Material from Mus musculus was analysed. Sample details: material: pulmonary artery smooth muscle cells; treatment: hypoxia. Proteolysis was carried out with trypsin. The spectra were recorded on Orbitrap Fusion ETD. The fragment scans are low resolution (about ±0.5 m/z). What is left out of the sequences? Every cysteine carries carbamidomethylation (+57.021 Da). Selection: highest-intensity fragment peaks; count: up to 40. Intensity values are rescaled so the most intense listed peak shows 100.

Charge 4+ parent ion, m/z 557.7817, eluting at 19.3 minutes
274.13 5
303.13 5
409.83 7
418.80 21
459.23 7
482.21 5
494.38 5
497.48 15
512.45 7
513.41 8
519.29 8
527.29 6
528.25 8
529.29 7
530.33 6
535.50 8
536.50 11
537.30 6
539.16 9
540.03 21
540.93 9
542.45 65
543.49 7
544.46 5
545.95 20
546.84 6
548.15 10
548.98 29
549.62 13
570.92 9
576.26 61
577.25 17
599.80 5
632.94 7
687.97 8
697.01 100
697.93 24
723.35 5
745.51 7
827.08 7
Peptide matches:
#1 LKQQQVSDHISQPYGSEQR - probable
Mods: none; Theoretical neutral mass: 2227.0982 Da; Mass error: -0.2 ppm; Explained intensity: 45%; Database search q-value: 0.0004; Protein match: Interleukin-6 receptor subunit beta (Il6st, Q00560); Position in protein: 846-864; Taxon: Mus musculus; Observed mass: 2227.098 Da; Order not shown by the fragments: L1-S11, S16-E17, Q18-R19
Ions assigned: 303.13 -> y2, 418.80 -> y7 2+, 497.48 -> b13 3+, 519.29 -> y4, 570.92 -> b15 3+, 576.26 -> y5, 577.25 -> y5 isotope, 632.94 -> b11 2+, 687.97 -> b12-H2O 2+, 697.01 -> b12 2+, 745.51 -> b13 2+, 827.08 -> b14 2+